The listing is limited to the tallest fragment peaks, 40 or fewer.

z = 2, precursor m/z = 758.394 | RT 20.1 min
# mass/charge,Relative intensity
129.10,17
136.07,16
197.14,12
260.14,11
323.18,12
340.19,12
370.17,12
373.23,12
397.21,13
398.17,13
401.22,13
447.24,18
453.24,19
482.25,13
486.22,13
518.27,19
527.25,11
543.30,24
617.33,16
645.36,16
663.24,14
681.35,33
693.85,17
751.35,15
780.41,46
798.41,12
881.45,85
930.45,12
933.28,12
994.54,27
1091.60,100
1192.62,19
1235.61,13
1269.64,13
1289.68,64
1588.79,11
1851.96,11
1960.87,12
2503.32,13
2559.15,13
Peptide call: EPPTPLTVYAGAGSR - secure, 99%
Elemental formula: C67H106N18O22; Theoretical neutral mass: 1514.7729 Da; Explained intensity: 55%; Taxon: Homo sapiens; Order not shown by the fragments: E1-P2, G11-R15
Peak identities: y11+ at 1091.60 | y9+ at 881.45 | y13+ at 1289.68 | y8+ at 780.41 | y7+ at 681.35 | y10+ at 994.54 | y12+ at 1192.62 | y6+ at 518.27 | y5+ at 447.24 | y13++ at 645.36 | b6-H2O+ at 617.33 | imm. Y at 136.07

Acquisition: Origin (species): Homo sapiens. Conditions of this sample: run type: fraction series; strain: IHW09052; material: HLA-homozygous B lymphoblastoid cells; medium: RPMI with 15% fetal bovine serum and sodium pyruvate; extract: HLA-DQ-bound peptides (SPVL3 antibody affinity eluate); fraction: RP-HPLC fraction 20. The samples were not digested with a protease. Instrument = TripleTOF 5600.